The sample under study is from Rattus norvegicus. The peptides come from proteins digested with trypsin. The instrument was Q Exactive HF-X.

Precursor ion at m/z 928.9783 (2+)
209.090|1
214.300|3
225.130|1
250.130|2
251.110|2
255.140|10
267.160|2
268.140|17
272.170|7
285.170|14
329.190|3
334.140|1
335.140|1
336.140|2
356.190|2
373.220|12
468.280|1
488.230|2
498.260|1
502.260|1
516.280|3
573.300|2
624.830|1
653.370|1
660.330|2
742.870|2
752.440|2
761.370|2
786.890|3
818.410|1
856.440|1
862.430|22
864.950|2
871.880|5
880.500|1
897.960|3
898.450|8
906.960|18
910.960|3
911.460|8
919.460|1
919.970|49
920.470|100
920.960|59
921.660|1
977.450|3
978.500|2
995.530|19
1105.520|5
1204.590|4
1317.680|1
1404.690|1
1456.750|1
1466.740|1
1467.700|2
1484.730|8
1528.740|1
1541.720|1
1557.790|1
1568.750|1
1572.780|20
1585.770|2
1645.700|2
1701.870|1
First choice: QRPASLVQDTTSAETPR
Estimated confidence: 0.99
Next best: nothing close
Chemical formula: C76H129N25O29 | Error: +1.7 ppm | Intensity explained: 68% | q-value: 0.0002 | Protein: Heme oxygenase 1 (Hmox1, P06762) | Protein's organism: Rattus norvegicus | Order not fixed by the main ion series: P3-A4, P16-R17
Peaks accounted for:
* 267.160 = b(2)-H2O+
* 268.140 = b(2)-NH3+
* 272.170 = y(2)+
* 285.170 = b(2)+
* 356.190 = y(3)-NH3+
* 373.220 = y(3)+
* 468.280 = internal PASLV
* 498.260 = b(9)++
* 502.260 = y(4)+
* 573.300 = y(5)+
* 653.370 = b(6)+
* 660.330 = y(6)+
* 742.870 = b(14)++
* 752.440 = b(7)+
* 761.370 = y(7)+
* 786.890 = y(15)++
* 856.440 = y(16)-NH3++
* 862.430 = y(8)+
* 864.950 = y(16)++
* 880.500 = b(8)+
* 919.970 = prec-H2O++
* 920.470 = prec-NH3++
* 977.450 = y(9)+
* 978.500 = b(9)-NH3+
* 995.530 = b(9)+
* 1105.520 = y(10)+
* 1204.590 = y(11)+
* 1317.680 = y(12)+
* 1404.690 = y(13)+
* 1466.740 = b(14)-H2O+
* 1467.700 = b(14)-NH3+
* 1484.730 = b(14)+
* 1557.790 = a(15)+
* 1568.750 = b(15)-NH3+
* 1572.780 = y(15)+
* 1585.770 = b(15)+